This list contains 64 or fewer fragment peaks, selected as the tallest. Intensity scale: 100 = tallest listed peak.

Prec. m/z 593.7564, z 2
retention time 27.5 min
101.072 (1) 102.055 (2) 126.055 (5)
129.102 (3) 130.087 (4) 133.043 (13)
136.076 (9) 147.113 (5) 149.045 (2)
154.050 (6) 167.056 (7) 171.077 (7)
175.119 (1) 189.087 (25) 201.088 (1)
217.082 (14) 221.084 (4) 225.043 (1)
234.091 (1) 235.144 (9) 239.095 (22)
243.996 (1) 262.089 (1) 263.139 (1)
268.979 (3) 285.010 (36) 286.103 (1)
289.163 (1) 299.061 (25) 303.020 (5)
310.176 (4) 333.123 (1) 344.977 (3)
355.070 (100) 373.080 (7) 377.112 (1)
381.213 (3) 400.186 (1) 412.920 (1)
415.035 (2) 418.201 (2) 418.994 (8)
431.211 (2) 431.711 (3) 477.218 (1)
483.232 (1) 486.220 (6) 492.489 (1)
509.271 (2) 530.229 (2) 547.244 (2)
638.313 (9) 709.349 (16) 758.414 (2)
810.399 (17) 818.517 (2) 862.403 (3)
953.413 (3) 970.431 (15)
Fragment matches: 101.072: imm(Q), 102.055: imm(E), 129.102: y1-H2O, 130.087: y1-NH3, 133.043: imm(C(cam)), 136.076: imm(Y), 147.113: y1, 189.087: a2, 217.082: b2, 310.176: y2, 333.123: C(cam)TA internal, 377.112: b3, 381.213: y3, 400.186: AEQA internal, 509.271: y4, 638.313: y5, 709.349: y6, 810.399: y7, 970.431: y8
Peptide call: SEC(cam)TAEQAYK [0.99]
PTMs: carbamidomethylation on C3
Explained intensity: 33%
Bond coverage: 8 of 9
Species: Drosophila melanogaster
Measured neutral mass: 1185.498 Da

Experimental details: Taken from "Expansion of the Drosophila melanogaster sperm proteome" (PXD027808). Sample species: Drosophila melanogaster. Recorded for this sample: strain: w1118; material: sperm from seminal vesicles; time: 7 days old; medium: cornmeal medium. Digestion protease: trypsin. Mass spectrometer: Q Exactive.